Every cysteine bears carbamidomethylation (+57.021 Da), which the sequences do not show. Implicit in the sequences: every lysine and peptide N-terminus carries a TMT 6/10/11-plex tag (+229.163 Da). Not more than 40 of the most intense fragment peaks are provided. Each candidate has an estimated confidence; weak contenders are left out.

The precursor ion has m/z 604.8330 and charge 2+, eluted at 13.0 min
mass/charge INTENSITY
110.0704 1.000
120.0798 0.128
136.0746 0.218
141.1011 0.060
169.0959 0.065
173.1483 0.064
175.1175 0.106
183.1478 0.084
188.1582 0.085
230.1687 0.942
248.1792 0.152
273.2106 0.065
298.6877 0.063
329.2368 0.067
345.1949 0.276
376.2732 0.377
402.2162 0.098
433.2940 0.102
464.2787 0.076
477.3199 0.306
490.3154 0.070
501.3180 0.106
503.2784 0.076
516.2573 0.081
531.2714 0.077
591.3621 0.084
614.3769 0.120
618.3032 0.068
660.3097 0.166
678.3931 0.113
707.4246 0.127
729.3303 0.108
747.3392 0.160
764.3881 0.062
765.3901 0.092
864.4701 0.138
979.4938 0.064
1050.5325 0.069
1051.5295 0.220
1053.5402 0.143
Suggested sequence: DWSGTGK - 99%
PTMs: only the fixed ones | Formula: C48[13C]8H87N11[15N]2O16 | Error: -7.3 ppm | Matched intensity: 35% | Backbone bonds with an ion: 5 of 6 | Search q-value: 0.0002 | Precursor neutral mass: 1207.651 Da | Order taken from the database: G4-T5
Ion assignments:
intact tag 230.1687
b1 345.1949
y1 376.2732
y2 433.2940
a2 503.2784
b2 531.2714
y4 591.3621
b3 618.3032
y5 678.3931
y6 864.4701

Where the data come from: Digestion of the proteins employed trypsin. The fragments were produced by HCD.